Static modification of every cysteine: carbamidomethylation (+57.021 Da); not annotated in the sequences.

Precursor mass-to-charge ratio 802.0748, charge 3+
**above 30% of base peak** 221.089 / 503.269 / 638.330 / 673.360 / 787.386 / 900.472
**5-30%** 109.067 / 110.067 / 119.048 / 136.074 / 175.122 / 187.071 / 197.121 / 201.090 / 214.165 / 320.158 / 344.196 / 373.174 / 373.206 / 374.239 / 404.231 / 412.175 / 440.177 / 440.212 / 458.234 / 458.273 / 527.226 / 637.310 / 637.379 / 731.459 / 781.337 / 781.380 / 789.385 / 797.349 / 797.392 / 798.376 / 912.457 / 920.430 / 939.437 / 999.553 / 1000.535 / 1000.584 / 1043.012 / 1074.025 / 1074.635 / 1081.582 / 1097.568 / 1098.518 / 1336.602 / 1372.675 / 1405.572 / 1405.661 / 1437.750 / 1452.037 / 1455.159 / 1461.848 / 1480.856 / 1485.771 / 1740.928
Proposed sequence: GYVFPELNLDDAAVLNPSDNLK
Confidence: 0.90
Close rivals: none
Mods: none; Formula: C108H166N26O36; Intensity explained: 38%; Cleavages seen: 8 of 21; Order taken from the database: G1-Y2, F4-N8, L9-A13, P17-D19, N20-K22
Peak annotations:
* 374.24 = y3
* 673.36 = y6
* 787.39 = y7
* 900.47 = y8
* 999.55 = y9
* 1043.01 = y19++
* 221.09 = b2
* 320.16 = b3
* 920.43 = b8
* 1405.66 = b13
* 912.46 = y17-NH3++
* 344.20 = int(VFP)
* 136.07 = imm. Y

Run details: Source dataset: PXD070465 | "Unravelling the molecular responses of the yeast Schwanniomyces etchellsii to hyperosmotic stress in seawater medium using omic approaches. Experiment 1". Conditions of this sample: organism: Schwanniomyces etchellsii; strain: CECT 11406; material: yeast cells. Digestion: trypsin. The mass spectrometer used for acquisition was TripleTOF 6600+.